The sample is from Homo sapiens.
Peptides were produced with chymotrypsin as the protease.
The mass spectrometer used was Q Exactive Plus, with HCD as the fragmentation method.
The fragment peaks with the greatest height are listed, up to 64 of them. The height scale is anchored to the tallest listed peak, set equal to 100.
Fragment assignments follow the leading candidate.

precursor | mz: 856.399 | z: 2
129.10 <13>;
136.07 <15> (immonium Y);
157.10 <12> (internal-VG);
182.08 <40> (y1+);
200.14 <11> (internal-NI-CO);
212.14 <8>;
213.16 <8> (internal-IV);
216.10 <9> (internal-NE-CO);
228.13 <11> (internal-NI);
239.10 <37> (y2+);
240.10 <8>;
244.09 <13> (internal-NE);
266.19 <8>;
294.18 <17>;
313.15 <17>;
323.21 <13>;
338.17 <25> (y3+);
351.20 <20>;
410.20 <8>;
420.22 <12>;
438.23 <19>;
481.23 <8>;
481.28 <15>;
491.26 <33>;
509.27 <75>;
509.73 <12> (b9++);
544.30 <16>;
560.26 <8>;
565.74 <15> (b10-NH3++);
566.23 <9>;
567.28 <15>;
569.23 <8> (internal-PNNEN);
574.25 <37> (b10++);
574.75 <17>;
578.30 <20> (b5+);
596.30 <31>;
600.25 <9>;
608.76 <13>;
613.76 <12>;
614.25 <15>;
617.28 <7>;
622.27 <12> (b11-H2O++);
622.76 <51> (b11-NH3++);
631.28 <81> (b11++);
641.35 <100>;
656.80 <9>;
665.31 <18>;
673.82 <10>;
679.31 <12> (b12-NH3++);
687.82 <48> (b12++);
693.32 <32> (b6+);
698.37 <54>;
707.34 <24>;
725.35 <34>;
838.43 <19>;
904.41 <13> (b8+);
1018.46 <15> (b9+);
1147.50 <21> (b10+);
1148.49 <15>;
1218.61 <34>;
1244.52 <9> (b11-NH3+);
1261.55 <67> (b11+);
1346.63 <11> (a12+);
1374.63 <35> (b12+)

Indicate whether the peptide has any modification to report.
Negative.

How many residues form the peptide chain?
Its length is 15 residues.

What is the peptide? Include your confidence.
LTEHPDPNNENIVGY
Conf.: almost certain, 99%
Runners-up: none found

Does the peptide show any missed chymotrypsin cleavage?
Missed cleavage count: 1; located after L1.

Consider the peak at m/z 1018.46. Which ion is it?
Peak m/z 1018.46 -> b9+: the first 9 residues (LTEHPDPNN), charge 1+.

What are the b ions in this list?
b5, b6, b8, b9, b10, b11 and b12.

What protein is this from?
Pre-mRNA-processing-splicing factor 8 (PRPF8, Q6P2Q9), residues 1114 to 1128.